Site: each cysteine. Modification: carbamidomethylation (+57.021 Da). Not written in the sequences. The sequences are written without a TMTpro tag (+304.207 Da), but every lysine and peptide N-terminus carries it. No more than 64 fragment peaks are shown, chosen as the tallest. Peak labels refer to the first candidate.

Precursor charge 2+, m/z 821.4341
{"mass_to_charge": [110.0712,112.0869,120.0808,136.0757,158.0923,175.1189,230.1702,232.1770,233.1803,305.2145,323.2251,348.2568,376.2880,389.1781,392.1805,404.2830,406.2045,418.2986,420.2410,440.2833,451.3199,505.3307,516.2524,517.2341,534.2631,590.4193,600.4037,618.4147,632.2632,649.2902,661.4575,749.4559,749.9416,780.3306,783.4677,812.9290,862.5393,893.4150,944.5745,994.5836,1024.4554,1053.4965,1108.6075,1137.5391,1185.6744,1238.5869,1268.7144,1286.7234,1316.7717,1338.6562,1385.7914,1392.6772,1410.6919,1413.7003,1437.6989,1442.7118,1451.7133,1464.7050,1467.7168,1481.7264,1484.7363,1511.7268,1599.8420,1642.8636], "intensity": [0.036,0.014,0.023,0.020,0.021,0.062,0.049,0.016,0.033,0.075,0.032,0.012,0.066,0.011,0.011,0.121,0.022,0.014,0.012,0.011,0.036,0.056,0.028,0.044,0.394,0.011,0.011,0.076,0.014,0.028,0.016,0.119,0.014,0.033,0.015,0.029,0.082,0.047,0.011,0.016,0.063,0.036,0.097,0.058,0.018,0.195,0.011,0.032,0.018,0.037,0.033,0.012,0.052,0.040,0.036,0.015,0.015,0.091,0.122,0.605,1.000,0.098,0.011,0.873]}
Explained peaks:
112.0869	immonium R-NH3
158.0923	y1-NH3+
175.1189	y1+
305.2145	cleaved tag
376.2880	a1+
389.1781	y4-NH3+
404.2830	b1+
406.2045	y4+
505.3307	b2+
516.2524	y5-H2O+
517.2341	y5-NH3+
534.2631	y5+
590.4193	a3+
600.4037	b3-H2O+
618.4147	b3+
632.2632	y6-NH3+
649.2902	y6+
749.4559	b4+
780.3306	y7+
812.9290	precursor-NH3++
862.5393	b5+
893.4150	y8+
1024.4554	y9+
1108.6075	b7+
1137.5391	y10+
1238.5869	y11+
Sequence: VTLMLMDQGSSR (confidence 99%)
Calculated monoisotopic mass: 1640.8551 Da; Mass error: -0.9 ppm; Matched intensity: 33%; Cleavages seen: 9 of 11; Organism: Rattus norvegicus; Observed mass: 1640.854 Da; Residues whose order the peaks leave open: G9-S11

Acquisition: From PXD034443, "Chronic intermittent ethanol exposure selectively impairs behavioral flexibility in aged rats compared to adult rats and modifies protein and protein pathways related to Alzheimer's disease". Species: Rattus norvegicus. Experimental condition: material: hippocampus; time: aged (70 weeks old at start); tmt mix: ethanol gavage and water gavage rats; fraction: 14. The digesting enzyme was trypsin. Analysis was carried out on Q Exactive HF.